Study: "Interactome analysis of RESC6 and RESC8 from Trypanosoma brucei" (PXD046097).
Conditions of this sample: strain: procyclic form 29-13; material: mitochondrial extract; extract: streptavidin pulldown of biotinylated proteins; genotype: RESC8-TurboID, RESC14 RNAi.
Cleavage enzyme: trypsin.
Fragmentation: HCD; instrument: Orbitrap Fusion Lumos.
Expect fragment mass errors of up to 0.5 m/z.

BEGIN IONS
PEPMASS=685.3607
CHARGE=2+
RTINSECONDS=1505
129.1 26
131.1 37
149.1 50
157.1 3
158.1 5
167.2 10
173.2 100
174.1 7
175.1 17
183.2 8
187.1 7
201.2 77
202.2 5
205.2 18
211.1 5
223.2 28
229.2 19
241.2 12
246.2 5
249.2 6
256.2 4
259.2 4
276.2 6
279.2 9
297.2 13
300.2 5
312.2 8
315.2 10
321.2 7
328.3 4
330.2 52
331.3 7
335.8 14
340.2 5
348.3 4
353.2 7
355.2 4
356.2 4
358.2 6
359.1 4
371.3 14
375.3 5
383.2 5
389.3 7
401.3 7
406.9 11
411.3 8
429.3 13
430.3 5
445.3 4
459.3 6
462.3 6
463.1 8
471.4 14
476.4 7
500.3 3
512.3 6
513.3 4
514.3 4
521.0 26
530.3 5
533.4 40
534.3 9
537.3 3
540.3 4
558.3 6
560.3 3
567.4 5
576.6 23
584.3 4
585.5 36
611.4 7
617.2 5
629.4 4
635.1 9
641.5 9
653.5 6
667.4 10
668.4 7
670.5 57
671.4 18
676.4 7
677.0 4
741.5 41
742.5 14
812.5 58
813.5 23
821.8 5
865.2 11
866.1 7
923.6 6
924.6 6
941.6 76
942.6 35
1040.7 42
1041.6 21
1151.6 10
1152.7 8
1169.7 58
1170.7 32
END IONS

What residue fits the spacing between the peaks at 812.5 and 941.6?
A residue mass of 129.0, that of glutamate (E), matches the observed gap of 129.1.

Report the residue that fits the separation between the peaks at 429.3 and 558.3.
The residue mass of glutamate (E) is 129.0, which matches the gap of 129.0.

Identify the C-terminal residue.
Arginine, R.

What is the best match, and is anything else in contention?
TVEVEAAHGTVTR, probability 99%

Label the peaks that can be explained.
[(173.2, "a2"), (175.1, "y1"), (183.2, "b2-H2O"), (201.2, "b2"), (259.2, "y2-NH3"), (276.2, "y2"), (312.2, "b3-H2O"), (330.2, "b3"), (335.8, "y6++"), (371.3, "y7++"), (375.3, "y3"), (401.3, "a4"), (406.9, "y8++"), (411.3, "b4-H2O"), (429.3, "b4"), (430.3, "b4 isotope"), (471.4, "y9++"), (476.4, "y4"), (521.0, "y10++"), (530.3, "a5"), (533.4, "y5"), (534.3, "y5 isotope"), (540.3, "b5-H2O"), (558.3, "b5"), (576.6, "y11-H2O++"), (585.5, "y11++"), (611.4, "b6-H2O"), (629.4, "b6"), (635.1, "y12++"), (653.5, "y6-NH3"), (670.5, "y6"), (671.4, "y6 isotope"), (741.5, "y7"), (742.5, "y7 isotope"), (812.5, "y8"), (813.5, "y8 isotope"), (923.6, "y9-H2O"), (941.6, "y9"), (942.6, "y9 isotope"), (1040.7, "y10"), (1041.6, "y10 isotope"), (1151.6, "y11-H2O"), (1169.7, "y11"), (1170.7, "y11 isotope")]

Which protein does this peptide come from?
Isocitrate dehydrogenase [NADP] (Tb11.03.0230, Q387G0), residues 301 to 313.

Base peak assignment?
The ion a2 accounts for m/z 173.2: the first 2 residues (TV), charge 1+, minus CO.

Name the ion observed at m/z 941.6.
For m/z 941.6, the assignment is y9: the last 9 residues (EAAHGTVTR), charge 1+.

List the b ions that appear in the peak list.
b2, b3, b4, b5 and b6.